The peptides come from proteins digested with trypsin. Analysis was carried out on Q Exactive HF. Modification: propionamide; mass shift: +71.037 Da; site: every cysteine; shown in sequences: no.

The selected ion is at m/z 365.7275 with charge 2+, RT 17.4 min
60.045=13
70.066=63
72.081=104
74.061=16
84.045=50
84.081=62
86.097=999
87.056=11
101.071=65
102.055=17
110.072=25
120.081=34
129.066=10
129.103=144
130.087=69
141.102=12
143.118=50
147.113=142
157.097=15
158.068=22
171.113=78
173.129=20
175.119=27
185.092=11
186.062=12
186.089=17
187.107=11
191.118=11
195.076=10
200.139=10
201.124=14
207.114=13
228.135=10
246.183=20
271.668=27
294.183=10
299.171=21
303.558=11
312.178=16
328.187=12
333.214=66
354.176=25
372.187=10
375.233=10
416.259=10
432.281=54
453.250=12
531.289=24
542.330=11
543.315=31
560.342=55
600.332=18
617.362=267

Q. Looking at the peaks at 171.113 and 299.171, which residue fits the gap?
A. The match is glutamine (Q): gap 128.058, residue mass 128.059.

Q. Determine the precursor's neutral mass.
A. The calculation (m/z − 1.00728) × 2 returns 729.440 Da.

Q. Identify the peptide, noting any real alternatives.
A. LGQVSVK
ID confidence: high, 99%
Close rivals: none close

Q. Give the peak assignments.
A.
60.045	imm. S
72.081	imm. V
84.045	imm. Q-17
84.081	imm. K-17
86.097	imm. L/I
101.071	imm. Q
129.103	y1-18
130.087	y1-17
143.118	a2
147.113	y1
171.113	b2
186.089	internal GQ
187.107	internal VS
200.139	internal QV-28
228.135	internal QV
246.183	y2
271.668	y5-18^2
299.171	b3
333.214	y3
372.187	internal GQVS
432.281	y4
542.330	y5-18
543.315	y5-17
560.342	y5
600.332	y6-17
617.362	y6

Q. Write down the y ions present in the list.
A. y1, y2, y3, y4, y5 and y6.

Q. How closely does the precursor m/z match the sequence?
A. Computed m/z 365.7265, giving +2.7 ppm error.

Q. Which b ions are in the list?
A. b2 and b3.

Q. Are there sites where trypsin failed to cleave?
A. No, none.